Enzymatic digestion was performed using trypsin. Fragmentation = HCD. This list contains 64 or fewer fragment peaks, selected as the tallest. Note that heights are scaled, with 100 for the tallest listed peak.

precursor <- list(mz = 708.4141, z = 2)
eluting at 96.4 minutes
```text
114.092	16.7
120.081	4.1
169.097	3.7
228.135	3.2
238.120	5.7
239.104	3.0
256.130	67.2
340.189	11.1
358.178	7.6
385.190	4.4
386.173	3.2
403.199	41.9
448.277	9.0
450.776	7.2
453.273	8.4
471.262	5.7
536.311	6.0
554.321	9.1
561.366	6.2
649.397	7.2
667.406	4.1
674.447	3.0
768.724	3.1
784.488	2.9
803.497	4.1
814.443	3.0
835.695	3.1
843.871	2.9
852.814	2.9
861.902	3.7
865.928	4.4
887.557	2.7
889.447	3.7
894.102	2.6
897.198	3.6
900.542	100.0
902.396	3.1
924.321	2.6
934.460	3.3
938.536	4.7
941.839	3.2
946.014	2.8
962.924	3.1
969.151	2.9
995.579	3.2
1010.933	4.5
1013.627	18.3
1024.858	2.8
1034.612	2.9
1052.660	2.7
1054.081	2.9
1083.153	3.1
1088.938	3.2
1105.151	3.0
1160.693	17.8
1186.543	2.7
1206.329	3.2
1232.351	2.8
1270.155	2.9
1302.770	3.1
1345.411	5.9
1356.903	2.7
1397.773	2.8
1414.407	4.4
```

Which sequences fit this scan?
{"[+42.0106]-VNFLPEIITLSK": 0.90}

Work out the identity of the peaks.
114.092 = a1; 120.081 = Imm-F; 228.135 = a2; 238.120 = b2-H2O; 239.104 = b2-NH3; 256.130 = b2; 340.189 = internal LPE; 385.190 = b3-H2O; 386.173 = b3-NH3; 403.199 = b3; 448.277 = y4; 450.776 = y8²⁺; 453.273 = internal LPEI; 554.321 = internal PEIIT; 561.366 = y5; 667.406 = internal PEIITL; 674.447 = y6; 803.497 = y7; 900.542 = y8; 1013.627 = y9; 1160.693 = y10

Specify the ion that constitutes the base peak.
The ion y8 accounts for m/z 900.542: the last 8 residues (PEIITLSK), charge 1+.

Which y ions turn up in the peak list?
y4, y5, y6, y7, y8, y9 and y10.

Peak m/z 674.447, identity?
It is y6 at m/z 674.447: the last 6 residues (IITLSK), charge 1+.

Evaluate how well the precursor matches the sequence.
Using the theoretical m/z of 708.4109, one obtains an error of +4.6 ppm.